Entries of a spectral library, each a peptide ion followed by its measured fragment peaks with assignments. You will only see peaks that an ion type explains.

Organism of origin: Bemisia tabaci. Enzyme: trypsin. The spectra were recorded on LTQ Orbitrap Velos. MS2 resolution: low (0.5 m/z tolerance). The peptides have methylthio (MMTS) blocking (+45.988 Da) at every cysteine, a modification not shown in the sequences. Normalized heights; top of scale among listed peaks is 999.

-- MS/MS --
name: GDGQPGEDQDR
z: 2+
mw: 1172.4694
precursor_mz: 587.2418
        m/z  norm. int.  assignment
     340.26         181      b4-H2O
     358.36         149          b4
     408.82          61        y7²⁺
     501.18          50        y9²⁺
     533.26          67          y4
     534.23          19      y4 M+1
     577.87         280     p-H2O²⁺
     641.25          21          b7
     719.30          41          y6
     720.32          11      y6 M+1
     816.29         999          y7
     817.27         339      y7 M+1
Est. probability: 99%

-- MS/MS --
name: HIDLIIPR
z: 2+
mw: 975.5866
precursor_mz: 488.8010
        m/z  norm. int.  assignment
     223.22         212          a2
     251.23         238          b2
     272.34          39          y2
     385.51          66          y3
     386.58          10      y3 M+1
     498.36          82          y4
     499.35          19      y4 M+1
     592.33          66          b5
     611.40         127          y5
     612.44          63      y5 M+1
     705.42          44          b6
     706.49          18      b6 M+1
     726.45         999          y6
     727.40         298      y6 M+1
     839.48         174          y7
     840.51          70      y7 M+1
Est. probability: 99%

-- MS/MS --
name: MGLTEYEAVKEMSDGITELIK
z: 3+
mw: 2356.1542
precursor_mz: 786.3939
        m/z  norm. int.  assignment
     532.27          42          b5
     603.41         171          y5
     626.49         151       b11²⁺
     682.58         295       y12²⁺
     691.87          41       b12²⁺
     716.43          51          y6
     731.78          61       y13²⁺
     767.62         210       y14²⁺
     773.47         167          y7
     821.51          46       b15²⁺
     824.29          50          b7
     831.75         135       y15²⁺
     888.43         153          y8
     889.51          66      y8 M+1
     895.32          53          b8
     913.59         576       y16²⁺
     975.42         311          y9
     978.03         474       y17²⁺
     994.18         218          b9
     995.35          58      b9 M+1
    1028.61         999       y18²⁺
    1085.21         205       y19²⁺
    1106.20         162       b20²⁺
    1113.68         579       y20²⁺
    1235.55          67         y11
    1251.45          42         b11
Est. probability: 99%

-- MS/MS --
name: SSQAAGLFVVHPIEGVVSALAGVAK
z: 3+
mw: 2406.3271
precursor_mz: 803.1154
        m/z  norm. int.  assignment
     445.35          81          y5
     484.24          22      b6-H2O
     558.32          34          y6
     615.36          47          b7
     629.36          48          y7
     654.47          21       b13²⁺
     656.10          74       y14²⁺
     716.45          99          y8
     717.44          41      y8 M+1
     724.49         221       y15²⁺
     739.20         112 y23-H2O³⁺ or b15-NH3²⁺
     745.24         183 y23³⁺ or b8-NH3
     762.37          59          b8
     763.40          22      b8 M+1
     774.16         143 y16²⁺ or y24³⁺
     815.51          80          y9
     816.48          38      y9 M+1
     823.66         250       y17²⁺
     846.57          67       b17²⁺
     861.38          35          b9
     890.14          40       b18²⁺
     897.21         539       y18²⁺
     953.69         155       y19²⁺
     960.42          53         b10
     961.47          24     b10 M+1
     971.53          32         y11
     982.23         999 y20²⁺ or b20²⁺
    1017.70         584 y21²⁺ or b21²⁺
    1046.23          41       b22²⁺
    1053.15         331       y22²⁺
    1095.68          28       b23²⁺
    1117.15          41       y23²⁺
    1310.68          35         y14
    1311.65          25     y14 M+1
Est. probability: 99%

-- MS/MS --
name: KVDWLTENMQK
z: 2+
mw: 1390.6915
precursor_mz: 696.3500
        m/z  norm. int.  assignment
     512.24          47      b4-NH3
     529.23          25          b4
     642.42          22          b5
     687.02         999     p-H2O²⁺
     750.28          29          y6
     751.27          18      y6 M+1
    1049.35          39          y8
    1164.37          35          y9
    1165.43          24      y9 M+1
Est. probability: 90%
Could also be: QSLEASLAETEGR as its M+1 isotope [5%]